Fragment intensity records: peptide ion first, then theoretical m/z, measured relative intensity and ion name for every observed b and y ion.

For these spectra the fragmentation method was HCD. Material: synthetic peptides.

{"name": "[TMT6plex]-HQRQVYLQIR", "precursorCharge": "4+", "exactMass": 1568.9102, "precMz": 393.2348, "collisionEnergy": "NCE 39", "mass": [175.1190,184.1182,217.8011,248.1475,260.4873,288.2030,293.5101,326.1980,367.2291,390.2273,416.2616,439.7615,495.2877,521.2932,529.3456,577.8352,651.3888,692.4090,779.4474,878.5158], "ab": [0.46,0.10,0.02,0.01,0.17,0.37,0.03,0.64,0.10,1.00,0.44,0.57,0.04,0.19,0.18,0.01,0.02,0.02,0.01,0.02], "ion": ["y1","b1^2","b3^3","b2^2","b4^3","y2","b5^3","b3^2","b1","b4^2","y3","b5^2","b2","b6^2","y4","b7^2","b3","y5","b4","b5"]}

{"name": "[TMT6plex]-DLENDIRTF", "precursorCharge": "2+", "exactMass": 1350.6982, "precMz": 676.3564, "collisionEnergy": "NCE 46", "mass": [166.0863,267.1339,345.1971,423.2350,458.2812,536.3191,587.3238,651.3461,701.3668,765.3890,816.3937,894.4316,929.4777,1007.5156], "ab": [0.21,0.20,1.00,0.13,0.47,0.88,0.60,0.02,0.30,0.05,0.93,0.02,0.05,0.08], "ion": ["y1","y2","b1","y3","b2","y4","b3","y5","b4","y6","b5","y7","b6","y8"]}

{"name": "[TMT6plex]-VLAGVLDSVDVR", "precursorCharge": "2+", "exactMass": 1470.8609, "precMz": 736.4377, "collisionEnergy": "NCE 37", "mass": [175.1190,274.1874,329.2386,389.2143,442.3227,513.3598,570.3813,575.3148,669.4497,690.3417,782.5338,803.4258,897.5607,902.4942,959.5156,984.5927,1030.5527,1083.6611,1143.6368,1198.6881], "ab": [0.15,1.00,0.27,0.02,0.17,0.12,0.12,0.23,0.16,0.02,0.06,0.03,0.15,0.01,0.06,0.04,0.08,0.01,0.12,0.18], "ion": ["y1","y2","b1","y3","b2","b3","b4","y5","b5","y6","b6","y7","b7","y8","y9","b8","y10","b9","y11","b10"]}

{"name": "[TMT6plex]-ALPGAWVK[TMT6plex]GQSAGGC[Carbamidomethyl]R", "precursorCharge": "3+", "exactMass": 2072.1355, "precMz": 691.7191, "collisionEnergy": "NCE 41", "mass": [175.1190,225.0999,301.2073,335.1496,392.1711,414.2914,449.1925,520.2296,568.3656,575.3035,607.2617,624.8376,639.4027,641.4078,669.9185,717.8773,733.9478,735.3203,753.3959,777.4639,781.9066,792.3417,812.9824,825.4821,830.4330,886.9750,924.5505,950.0192,1149.5996,1248.6680,1434.7473,1562.8059,1659.8586], "ab": [0.25,0.01,1.00,0.01,0.02,0.56,0.06,0.07,0.12,0.03,0.09,0.04,0.21,0.06,0.02,0.05,0.02,0.03,0.04,0.04,0.04,0.23,0.01,0.09,0.30,0.04,0.04,0.02,0.08,0.04,0.02,0.02,0.03], "ion": ["y1","y4^2","b1","y2","y3","b2","y4","y5","b4","y9^2","y6","y10^2","b5","b8^2","b9^2","y11^2","b10^2","y7","y12^2","b11^2","y13^2","y8","b12^2","b6","y14^2","y15^2","b7","b15^2","y9","y10","y11","y13","y14"]}

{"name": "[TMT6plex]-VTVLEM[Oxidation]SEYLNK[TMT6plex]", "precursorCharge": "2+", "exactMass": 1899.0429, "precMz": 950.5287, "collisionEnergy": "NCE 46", "mass": [329.2386,376.2757,430.2863,490.3187,529.3547,603.4027,642.4388,766.4661,771.4814,895.5087,982.5406], "ab": [0.79,0.29,1.00,0.26,0.63,0.14,0.34,0.08,0.25,0.07,0.04], "ion": ["b1","y1","b2","y2","b3","y3","b4","y4","b5","y5","y6"]}

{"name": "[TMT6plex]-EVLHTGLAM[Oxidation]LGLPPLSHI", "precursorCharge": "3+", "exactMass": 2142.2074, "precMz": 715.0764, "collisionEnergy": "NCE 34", "mass": [269.1608,332.1949,354.7157,356.1928,359.2128,405.2396,433.7503,458.2812,469.2769,490.2923,525.8109,566.3297,571.3653,599.3286,655.8706,663.3824,684.3813,708.4242,740.9234,776.4665,789.4498,809.4719,833.4880,866.4933,894.5182,946.5720,979.5774,1050.6145,1093.6074,1164.6445,1367.7555,1480.8395], "ab": [0.25,0.03,0.16,0.14,0.04,0.14,0.51,0.11,0.02,0.38,0.51,0.12,0.31,0.43,0.08,1.00,0.42,0.17,0.16,0.04,0.01,0.05,0.14,0.05,0.01,0.06,0.08,0.07,0.04,0.03,0.03,0.08], "ion": ["y2","y6^2","b4^2","y3","b1","b5^2","b6^2","b2","y4","b7^2","b8^2","y5","b3","b9^2","b10^2","y6","b11^2","b4","b12^2","y7","b13^2","b5","y8","b6","b15^2","y9","b7","b8","y10","y11","b11","b12"]}

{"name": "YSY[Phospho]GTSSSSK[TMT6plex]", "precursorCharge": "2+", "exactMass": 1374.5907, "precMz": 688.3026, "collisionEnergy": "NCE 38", "mass": [251.1026,376.2757,463.3078,494.1323,550.3398,551.1537,606.7710,637.3718,724.4039,825.4515,882.4730,1125.5027,1212.5347], "ab": [0.25,0.33,0.48,0.13,0.64,0.11,0.02,0.77,1.00,0.26,0.59,0.12,0.04], "ion": ["b2","y1","y2","b3","y3","b4","y9^2","y4","y5","y6","y7","y8","y9"]}